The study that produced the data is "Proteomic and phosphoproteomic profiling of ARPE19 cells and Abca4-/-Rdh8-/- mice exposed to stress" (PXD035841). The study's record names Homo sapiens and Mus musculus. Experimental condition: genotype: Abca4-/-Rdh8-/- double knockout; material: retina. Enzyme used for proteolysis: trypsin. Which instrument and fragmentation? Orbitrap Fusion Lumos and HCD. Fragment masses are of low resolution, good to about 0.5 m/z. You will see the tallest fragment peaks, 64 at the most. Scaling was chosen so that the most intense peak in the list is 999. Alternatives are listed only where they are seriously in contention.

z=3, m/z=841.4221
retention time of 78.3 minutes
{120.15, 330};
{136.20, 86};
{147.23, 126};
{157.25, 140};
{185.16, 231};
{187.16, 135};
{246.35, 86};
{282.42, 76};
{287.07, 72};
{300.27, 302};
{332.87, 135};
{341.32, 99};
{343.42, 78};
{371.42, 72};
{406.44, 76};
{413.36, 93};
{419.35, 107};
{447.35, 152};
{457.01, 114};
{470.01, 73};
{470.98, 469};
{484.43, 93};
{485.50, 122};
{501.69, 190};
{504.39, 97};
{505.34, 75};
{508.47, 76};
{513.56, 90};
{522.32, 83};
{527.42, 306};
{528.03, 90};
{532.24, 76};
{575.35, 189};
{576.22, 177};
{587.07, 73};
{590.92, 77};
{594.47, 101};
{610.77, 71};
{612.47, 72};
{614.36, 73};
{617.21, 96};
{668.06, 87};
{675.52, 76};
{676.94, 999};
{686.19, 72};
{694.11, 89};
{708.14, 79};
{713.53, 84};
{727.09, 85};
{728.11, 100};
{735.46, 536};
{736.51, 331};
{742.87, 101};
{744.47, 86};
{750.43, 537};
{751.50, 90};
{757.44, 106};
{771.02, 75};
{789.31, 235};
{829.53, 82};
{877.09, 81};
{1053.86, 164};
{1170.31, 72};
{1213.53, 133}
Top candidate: PSALASHFELPSDFFSLTAEEVK
Confidence: very strong, 99%
Mods: none
Molecular formula: C116H172N26O37
Calculated monoisotopic mass: 2521.2377 Da
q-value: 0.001
Precursor neutral mass: 2521.244 Da
Ion assignments:
676.94: b13++
750.43: b14++
735.46: y13++
470.98: b9++
120.15: imm(F)
527.42: b6+ or b10++
789.31: y7+
185.16: b2+
575.35: y5+
157.25: a2+
332.87: b7++
1213.53: y22++
147.23: y1+
341.32: a4+
504.39: y4+
668.06: b13-H2O++
246.35: y2+
406.44: b8++